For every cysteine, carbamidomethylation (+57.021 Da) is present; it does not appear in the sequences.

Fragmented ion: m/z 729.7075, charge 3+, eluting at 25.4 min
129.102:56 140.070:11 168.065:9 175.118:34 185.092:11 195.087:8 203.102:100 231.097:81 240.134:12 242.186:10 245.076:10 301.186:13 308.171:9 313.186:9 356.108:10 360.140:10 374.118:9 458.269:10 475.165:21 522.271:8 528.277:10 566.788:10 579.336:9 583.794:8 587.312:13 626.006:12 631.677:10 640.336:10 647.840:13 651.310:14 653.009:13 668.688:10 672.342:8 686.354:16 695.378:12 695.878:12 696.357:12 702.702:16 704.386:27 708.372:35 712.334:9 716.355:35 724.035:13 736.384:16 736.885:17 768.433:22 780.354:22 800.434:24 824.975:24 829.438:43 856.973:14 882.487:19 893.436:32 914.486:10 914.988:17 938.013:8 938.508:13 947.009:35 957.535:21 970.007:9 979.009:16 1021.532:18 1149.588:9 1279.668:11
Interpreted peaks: y1 at 175.12, y4 at 522.27, y5 at 651.31, y6 at 780.35, y7 at 893.44, y8 at 1021.53, y9 at 1149.59, y11++ at 672.34, y12++ at 736.38, y13++ at 800.43, y14++ at 856.97, y15++ at 914.49, y16++ at 979.01, y16+++ at 653.01, b2 at 231.10, b3 at 360.14, b4 at 475.17, b10++ at 583.79, b11++ at 647.84, b12++ at 704.39, y4-CH4SO at 458.27, y5-CH4SO at 587.31, y6-CH4SO at 716.36, y7-CH4SO at 829.44, y8-CH4SO at 957.54, y9-NH3++ at 566.79, y11-CH4SO at 1279.67, y11-CH4SO++ at 640.34, y13-CH4SO++ at 768.43, y14-CH4SO++ at 824.98, y15-CH4SO++ at 882.49, y16-CH4SO++ at 947.01, y16-H2O++ at 970.01, b12-H2O++ at 695.38, a2 at 203.10, prec-CH4SO+++ at 708.37, prec-NH3+++ at 724.04, int(GH) at 195.09, int(LK) at 242.19, int(ED) at 245.08, int(EED-H2O) at 356.11, int(EED) at 374.12, b12-H2O++ isotope at 695.88, y12++ isotope at 736.89, y15++ isotope at 914.99
Proposed sequence: TEEDLKKGHQKLEEM(ox)VTR (high, 99%)
Elemental formula: C91H155N27O33S
Mass error: +0.2 ppm
Matched intensity: 78%
Bonds covered: 13 of 17
Source protein: Tumor susceptibility gene 101 protein (TSG101, Q99816)
Protein positions: 259-276
Measured neutral mass: 2186.101 Da
Residues whose order the peaks leave open: T1-E2, G8-H9, M15-T17

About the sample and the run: The sample under study is from Homo sapiens. The sample: clinical group: histologically normal; time: fetal; material: heart; extract: basic reversed-phase peptide fractionation; method: basic reversed-phase fractionation, LTQ Orbitrap Elite; fraction: 23. Digestion: trypsin. Fragmentation mode: HCD.